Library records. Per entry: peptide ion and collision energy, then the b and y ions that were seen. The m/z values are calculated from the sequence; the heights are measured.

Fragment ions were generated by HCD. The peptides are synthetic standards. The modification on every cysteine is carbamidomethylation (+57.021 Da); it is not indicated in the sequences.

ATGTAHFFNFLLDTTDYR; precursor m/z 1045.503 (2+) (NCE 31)
173.0921/3.00 (b2); 175.1190/12.00 (y1); 331.1612/5.00 (b4); 338.1823/100.00 (y2); 402.1983/4.00 (b5); 453.2092/6.00 (y3); 539.2573/30.00 (b6); 554.2569/3.00 (y4)
655.3046/39.99 (y5); 686.3256/27.00 (b7); 770.3315/11.00 (y6); 833.3940/9.00 (b8); 844.9070/18.99 (y13++); 880.4255/5.00 (y14++); 883.4156/17.00 (y7); 947.4370/6.00 (b9)
959.4601/4.00 (y16++); 996.4996/22.00 (y8); 1094.5054/9.00 (b10); 1143.5681/15.00 (y9); 1207.5895/9.00 (b11); 1257.6110/29.00 (y10); 1320.6736/4.00 (b12); 1404.6794/49.00 (y11)
1435.7004/6.00 (b13); 1551.7478/41.99 (y12); 1688.8068/12.00 (y13); 1752.8228/8.00 (b16); 1759.8439/3.00 (y14)

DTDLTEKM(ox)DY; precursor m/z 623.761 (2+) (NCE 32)
182.0812/37.50 (y1); 217.0819/56.25 (b2); 297.1081/17.71 (y2); 332.1089/100.00 (b3); 444.1435/25.00 (y3); 445.1929/7.29 (b4); 475.7104/2.08 (b8++); 546.2406/12.50 (b5)
572.2385/48.95 (y4); 675.2832/4.17 (b6); 701.2811/26.05 (y5); 802.3287/70.85 (y6); 915.4128/18.75 (y7); 950.4135/6.25 (b8); 1030.4397/22.91 (y8); 1065.4404/14.59 (b9)

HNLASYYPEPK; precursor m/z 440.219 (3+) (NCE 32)
147.1128/14.00 (y1); 235.6341/9.00 (y4++); 244.1656/100.00 (y2); 252.1091/24.00 (b2); 317.1658/2.00 (y5++); 365.1932/18.99 (b3); 373.2082/3.00 (y3); 436.2303/16.00 (b4)
470.2609/49.00 (y4); 523.2623/17.00 (b5); 633.3243/13.00 (y5); 686.3256/14.00 (b6); 796.3876/2.00 (y6); 883.4196/2.00 (y7)

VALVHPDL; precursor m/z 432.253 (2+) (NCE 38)
132.1019/3.00 (y1); 171.1128/50.98 (b2); 247.1288/13.00 (y2); 284.1969/11.00 (b3); 344.1816/100.00 (y3); 481.2405/35.01 (y4); 580.3090/9.00 (y5); 693.3930/9.00 (y6)
764.4301/14.00 (y7)

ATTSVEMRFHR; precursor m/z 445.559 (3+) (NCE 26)
173.0921/11.00 (b2); 175.1190/5.00 (y1); 373.6976/9.00 (y5++); 438.2189/5.00 (y6++); 438.7158/2.00 (b8++); 487.7531/10.00 (y7++); 531.2691/32.01 (y8++); 581.7929/100.00 (y9++)
632.3168/15.00 (y10++)

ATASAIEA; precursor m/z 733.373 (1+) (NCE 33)
173.0921/26.54 (b2); 219.0975/20.41 (y2); 244.1292/10.21 (b3); 331.1612/44.90 (b4); 332.1816/16.32 (y3); 402.1983/100.00 (b5); 515.2824/22.45 (b6)